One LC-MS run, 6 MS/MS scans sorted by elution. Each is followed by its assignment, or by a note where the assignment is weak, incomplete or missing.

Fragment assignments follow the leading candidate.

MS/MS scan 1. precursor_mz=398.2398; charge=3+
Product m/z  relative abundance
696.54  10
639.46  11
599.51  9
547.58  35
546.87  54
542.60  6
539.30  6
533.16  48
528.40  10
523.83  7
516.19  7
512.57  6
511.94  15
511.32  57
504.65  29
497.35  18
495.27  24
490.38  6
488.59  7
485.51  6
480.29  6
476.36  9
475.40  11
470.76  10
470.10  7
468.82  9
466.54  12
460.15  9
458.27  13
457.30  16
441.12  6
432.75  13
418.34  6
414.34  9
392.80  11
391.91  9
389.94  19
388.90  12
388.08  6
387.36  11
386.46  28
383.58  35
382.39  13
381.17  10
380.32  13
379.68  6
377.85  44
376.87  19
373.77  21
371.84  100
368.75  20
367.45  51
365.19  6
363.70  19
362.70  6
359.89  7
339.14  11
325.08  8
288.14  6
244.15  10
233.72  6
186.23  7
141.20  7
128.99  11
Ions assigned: none made
Top hit: none found
Precursor neutral mass: 1191.698 Da

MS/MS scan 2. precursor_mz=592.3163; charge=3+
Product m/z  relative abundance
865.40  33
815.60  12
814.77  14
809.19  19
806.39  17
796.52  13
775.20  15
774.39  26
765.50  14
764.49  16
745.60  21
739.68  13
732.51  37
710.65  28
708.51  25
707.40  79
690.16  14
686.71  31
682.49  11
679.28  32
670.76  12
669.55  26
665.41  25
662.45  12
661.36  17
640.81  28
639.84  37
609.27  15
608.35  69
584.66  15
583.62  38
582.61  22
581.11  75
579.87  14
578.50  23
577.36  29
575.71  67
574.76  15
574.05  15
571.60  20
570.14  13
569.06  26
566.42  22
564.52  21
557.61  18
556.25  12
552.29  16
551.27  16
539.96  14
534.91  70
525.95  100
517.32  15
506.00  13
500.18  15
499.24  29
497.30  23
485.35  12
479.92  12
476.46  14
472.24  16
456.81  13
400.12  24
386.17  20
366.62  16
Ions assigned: 551.27: y4; 608.35: y5; 707.40: y6; 806.39: y7; 575.71: y10²⁺; 485.35: b8²⁺; 534.91: b9²⁺; 669.55: b12²⁺; 525.95: b9-H2O²⁺; 609.27: y5+i; 708.51: y6+i
Top hit: [+57.0215]-NKDPLNETVVGLYQK [doubtful]; NK[+57.0215]DPLNETVVGLYQK [doubtful]; NKDPLNE[+57.0215]TVVGLYQK [doubtful]; NKD[+57.0215]PLNETVVGLYQK [doubtful]
Precursor neutral mass: 1773.927 Da

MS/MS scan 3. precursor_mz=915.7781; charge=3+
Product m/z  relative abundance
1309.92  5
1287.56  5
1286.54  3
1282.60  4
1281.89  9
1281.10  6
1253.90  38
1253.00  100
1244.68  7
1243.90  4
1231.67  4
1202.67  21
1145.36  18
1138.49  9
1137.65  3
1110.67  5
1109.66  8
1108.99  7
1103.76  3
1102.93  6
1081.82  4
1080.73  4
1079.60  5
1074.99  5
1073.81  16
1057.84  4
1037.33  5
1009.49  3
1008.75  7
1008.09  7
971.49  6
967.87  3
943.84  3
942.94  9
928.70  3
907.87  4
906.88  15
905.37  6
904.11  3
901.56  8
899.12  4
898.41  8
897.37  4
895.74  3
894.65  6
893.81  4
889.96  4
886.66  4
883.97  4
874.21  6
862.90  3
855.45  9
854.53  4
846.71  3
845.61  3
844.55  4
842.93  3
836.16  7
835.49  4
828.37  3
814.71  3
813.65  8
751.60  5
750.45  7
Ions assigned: 906.88: y15²⁺; 942.94: y16²⁺; 1073.81: y18²⁺; 1253.00: y22²⁺; 898.41: y15-NH3²⁺ or y15-H2O²⁺
Top hit: [+57.0215]-AITDAAMMAEELKKEQDTSAHLER [doubtful]; AITD[+57.0215]AAMMAEELKKEQDTSAHLER [doubtful]
Precursor neutral mass: 2744.312 Da

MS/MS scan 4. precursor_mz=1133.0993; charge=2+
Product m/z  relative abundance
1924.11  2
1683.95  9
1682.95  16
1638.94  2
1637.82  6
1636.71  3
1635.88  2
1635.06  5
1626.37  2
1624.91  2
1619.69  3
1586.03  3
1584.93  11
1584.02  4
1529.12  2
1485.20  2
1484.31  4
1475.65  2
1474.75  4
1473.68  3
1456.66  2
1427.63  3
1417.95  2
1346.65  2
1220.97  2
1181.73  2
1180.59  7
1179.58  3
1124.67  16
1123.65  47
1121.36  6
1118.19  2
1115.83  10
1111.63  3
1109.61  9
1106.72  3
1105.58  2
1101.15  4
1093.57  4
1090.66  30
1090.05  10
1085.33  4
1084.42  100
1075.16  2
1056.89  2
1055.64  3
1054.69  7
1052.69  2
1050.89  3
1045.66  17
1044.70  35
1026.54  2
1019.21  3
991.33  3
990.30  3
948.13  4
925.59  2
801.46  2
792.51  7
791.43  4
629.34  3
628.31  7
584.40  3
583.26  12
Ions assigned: 583.26: y5; 1044.70: y10; 925.59: b8; 1054.69: b9; 1682.95: b15; 1123.65: b10-H3PO4; 1584.93: b15-H3PO4; 1924.11: b18-H3PO4; 1084.42: p-H3PO4²⁺; 584.40: y5+i; 1045.66: y10+i; 1055.64: b9+i; 1124.67: b10-H3PO4+i; 1586.03: b15-H3PO4+i; 1683.95: b15+i
Top hit: IAIITQREES[+79.9663]PPPAVPEIPK [fairly confident]
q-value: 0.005 | Precursor neutral mass: 2264.184 Da

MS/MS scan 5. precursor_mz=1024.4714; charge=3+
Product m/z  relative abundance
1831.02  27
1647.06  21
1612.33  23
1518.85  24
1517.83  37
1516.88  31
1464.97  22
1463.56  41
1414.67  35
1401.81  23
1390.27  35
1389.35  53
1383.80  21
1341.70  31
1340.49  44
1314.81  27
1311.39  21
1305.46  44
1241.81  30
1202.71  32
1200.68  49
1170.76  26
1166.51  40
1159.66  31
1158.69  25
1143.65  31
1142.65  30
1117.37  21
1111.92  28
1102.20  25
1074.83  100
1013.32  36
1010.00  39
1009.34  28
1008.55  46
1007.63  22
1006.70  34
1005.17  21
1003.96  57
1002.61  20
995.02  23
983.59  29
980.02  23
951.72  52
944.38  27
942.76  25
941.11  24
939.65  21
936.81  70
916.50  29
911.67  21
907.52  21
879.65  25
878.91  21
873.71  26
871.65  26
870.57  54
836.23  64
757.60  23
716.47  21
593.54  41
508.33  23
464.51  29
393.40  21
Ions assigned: 393.40: y3; 464.51: y4; 593.54: y5; 870.57: y7; 983.59: y8; 1143.65: y9; 1200.68: y10; 1314.81: y11; 1401.81: y12; 1516.88: y13; 1831.02: y16; 951.72: y17²⁺; 944.38: b8; 1170.76: b10; 1241.81: b11; 836.23: b15²⁺; 879.65: b16²⁺; 936.81: b17²⁺; 1158.69: b21²⁺; 1340.49: b24²⁺; 1463.56: b26²⁺; 1383.80: y12-H2O; 942.76: y17-H2O²⁺; 716.47: a6; 1142.65: a10; 871.65: y7+i; 1517.83: y13+i
Top hit: M[+15.9949]KE[-18.0106]EEVEALLAGQEDSNGC[+57.0215]INYEAFVK [doubtful]; M[+15.9949]KEE[-18.0106]EVEALLAGQEDSNGC[+57.0215]INYEAFVK [doubtful]; M[+15.9949]KEEE[-18.0106]VEALLAGQEDSNGC[+57.0215]INYEAFVK [doubtful]; M[+15.9949]KEEEVE[-18.0106]ALLAGQEDSNGC[+57.0215]INYEAFVK [doubtful]
Precursor neutral mass: 3070.392 Da

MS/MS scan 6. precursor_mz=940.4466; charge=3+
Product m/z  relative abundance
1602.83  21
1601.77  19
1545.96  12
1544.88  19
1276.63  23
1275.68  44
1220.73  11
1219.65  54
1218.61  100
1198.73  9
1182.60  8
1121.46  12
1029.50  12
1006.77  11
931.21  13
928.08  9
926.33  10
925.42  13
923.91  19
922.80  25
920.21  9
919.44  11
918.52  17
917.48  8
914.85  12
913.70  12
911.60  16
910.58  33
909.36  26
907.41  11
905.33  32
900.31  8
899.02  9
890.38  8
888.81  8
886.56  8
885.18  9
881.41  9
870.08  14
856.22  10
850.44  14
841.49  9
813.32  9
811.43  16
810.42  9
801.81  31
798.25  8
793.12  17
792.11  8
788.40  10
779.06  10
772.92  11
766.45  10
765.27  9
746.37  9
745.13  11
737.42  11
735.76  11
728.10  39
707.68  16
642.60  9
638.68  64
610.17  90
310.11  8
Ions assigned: 310.11: y2; 810.42: y7; 909.36: y8; 1121.46: y10; 1218.61: y11; 610.17: y11²⁺; 728.10: b12²⁺; 1601.77: b13; 801.81: b13²⁺; 1219.65: y11+i; 1602.83: b13+i
Top hit: [+57.0215]-FSKEEIDQMFAAFPPDVTGNLDYK [doubtful]; FSK[+57.0215]EEIDQMFAAFPPDVTGNLDYK [doubtful]; FSKEEIDQM[+57.0215]FAAFPPDVTGNLDYK [doubtful]
Precursor neutral mass: 2818.318 Da

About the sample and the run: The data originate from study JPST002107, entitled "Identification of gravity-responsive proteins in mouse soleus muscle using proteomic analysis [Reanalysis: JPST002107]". Organism: Mus musculus. Proteins were subjected to digestion with trypsin. Measured on LTQ Orbitrap Elite. Expect fragment mass errors of up to 0.5 m/z.